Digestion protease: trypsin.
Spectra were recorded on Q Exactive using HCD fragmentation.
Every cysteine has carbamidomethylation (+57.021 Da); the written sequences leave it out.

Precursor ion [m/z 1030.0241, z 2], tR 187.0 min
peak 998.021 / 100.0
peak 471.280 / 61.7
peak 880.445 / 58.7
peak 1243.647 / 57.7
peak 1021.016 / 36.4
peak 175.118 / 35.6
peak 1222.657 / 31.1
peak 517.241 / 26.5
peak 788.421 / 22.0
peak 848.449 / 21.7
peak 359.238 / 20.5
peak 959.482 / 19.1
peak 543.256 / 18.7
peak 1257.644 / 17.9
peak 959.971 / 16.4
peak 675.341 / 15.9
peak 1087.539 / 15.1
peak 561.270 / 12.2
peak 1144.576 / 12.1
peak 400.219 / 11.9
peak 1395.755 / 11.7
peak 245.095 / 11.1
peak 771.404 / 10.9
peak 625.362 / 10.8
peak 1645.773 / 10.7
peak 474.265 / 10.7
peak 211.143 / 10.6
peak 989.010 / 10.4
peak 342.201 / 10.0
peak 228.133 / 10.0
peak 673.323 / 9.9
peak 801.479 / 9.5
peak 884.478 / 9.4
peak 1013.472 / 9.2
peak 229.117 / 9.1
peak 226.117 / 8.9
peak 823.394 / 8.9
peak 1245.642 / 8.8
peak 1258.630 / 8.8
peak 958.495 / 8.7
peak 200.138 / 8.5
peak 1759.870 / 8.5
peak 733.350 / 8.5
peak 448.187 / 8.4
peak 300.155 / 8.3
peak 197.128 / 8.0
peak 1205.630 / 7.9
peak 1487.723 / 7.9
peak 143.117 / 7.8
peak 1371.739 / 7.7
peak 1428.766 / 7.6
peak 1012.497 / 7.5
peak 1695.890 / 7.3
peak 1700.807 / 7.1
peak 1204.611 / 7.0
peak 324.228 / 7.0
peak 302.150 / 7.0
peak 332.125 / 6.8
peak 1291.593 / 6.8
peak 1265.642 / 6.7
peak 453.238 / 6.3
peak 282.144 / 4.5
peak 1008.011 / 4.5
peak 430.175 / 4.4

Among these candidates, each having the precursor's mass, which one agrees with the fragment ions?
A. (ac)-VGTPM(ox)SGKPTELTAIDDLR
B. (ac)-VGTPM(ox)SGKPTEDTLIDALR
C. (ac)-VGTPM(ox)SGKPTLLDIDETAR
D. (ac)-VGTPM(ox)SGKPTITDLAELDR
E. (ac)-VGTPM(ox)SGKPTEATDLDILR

It is B, (ac)-VGTPM(ox)SGKPTEDTLIDALR. Matches among the b and y ions: 9 for A, 12 for B, 8 for C, 8 for D and 8 for E.

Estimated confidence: 99%
Interpreted peaks: y_1+ at 175.12 | y_3+ at 359.24 | y_4+ at 474.27 | y_7+ at 801.48 | y_11+ at 1243.65 | y_12+ at 1371.74 | y_13+ at 1428.77 | y_16+ at 1759.87 | y_16++ at 880.45 | y_18++ at 959.48 | b_3+ at 300.16 | b_16+ at 1700.81 | y_16-CH4SO+ at 1695.89 | y_16-CH4SO++ at 848.45 | b_3-H2O+ at 282.14 | parent-CH4SO++ at 998.02 | parent-H2O++ at 1021.02 | internal PM(ox)S at 332.13 | internal LID at 342.20 | internal PM(ox)SGK at 517.24